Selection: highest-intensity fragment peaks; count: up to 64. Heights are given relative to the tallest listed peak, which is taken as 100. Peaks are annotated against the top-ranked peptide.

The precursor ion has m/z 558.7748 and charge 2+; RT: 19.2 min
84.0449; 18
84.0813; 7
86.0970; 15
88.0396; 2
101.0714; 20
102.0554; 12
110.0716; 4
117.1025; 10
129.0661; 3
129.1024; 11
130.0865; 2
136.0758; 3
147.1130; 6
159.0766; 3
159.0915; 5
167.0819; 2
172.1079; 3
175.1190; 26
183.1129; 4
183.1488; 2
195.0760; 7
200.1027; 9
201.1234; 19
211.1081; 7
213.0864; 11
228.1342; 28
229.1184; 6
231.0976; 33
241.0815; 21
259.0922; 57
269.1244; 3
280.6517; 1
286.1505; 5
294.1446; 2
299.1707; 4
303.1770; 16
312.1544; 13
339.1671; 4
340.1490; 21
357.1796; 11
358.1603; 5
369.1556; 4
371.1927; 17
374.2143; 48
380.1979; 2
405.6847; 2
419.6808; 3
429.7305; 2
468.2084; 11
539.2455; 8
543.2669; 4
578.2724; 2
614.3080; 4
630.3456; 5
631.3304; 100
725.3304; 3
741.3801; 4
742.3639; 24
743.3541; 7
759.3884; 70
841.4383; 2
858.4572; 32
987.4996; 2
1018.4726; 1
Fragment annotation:
ion	m/z
y1 +R	175.1190
y2 +Q	303.1770
y3 +A	374.2143
y4++ +W	280.6517
y5 +A	631.3304
y6 +Q	759.3884
y6++	380.1979
y7 +V	858.4572
y7++	429.7305
y8 +E	987.4996
b2 +EE	259.0922
b3 +V	358.1603
y2-NH3	286.1505
y4-NH3	543.2669
y5-NH3	614.3080
y6-NH3	742.3639
y7-NH3	841.4383
b2-H2O	241.0815
b3-H2O	340.1490
b4-H2O	468.2084
b5-H2O	539.2455
b6-H2O	725.3304
a1	102.0554
a2	231.0976
int. QA-CO	172.1079
int. QA	200.1027
int. EV-CO	201.1234
int. EV-H2O	211.1081
int. VQ	228.1342
int. EV	229.1184
int. VQA	299.1707
int. EVQ-H2O	339.1671
int. EVQ	357.1796
Imm-E-H2O	84.0449
Imm-Q	101.0714
Imm-W	159.0915
Matches:
1) EEVQAWAQR: very high
Mods: none; Molecular formula: C48H73N15O16; Monoisotopic mass: 1115.5360 Da; Error: -0.8 ppm; Share of listed intensity explained: 81%; Bonds covered: 8 of 8; Organism: Homo sapiens; Residues whose order the peaks leave open: none

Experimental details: The sample originates from Homo sapiens. Conditions of this sample: run type: fraction series; strain: Hep3B; material: cells; health: hepatocellular carcinoma; method: Q Exactive, data-dependent LC-MS/MS; fraction: fraction 19. Frag. method: HCD.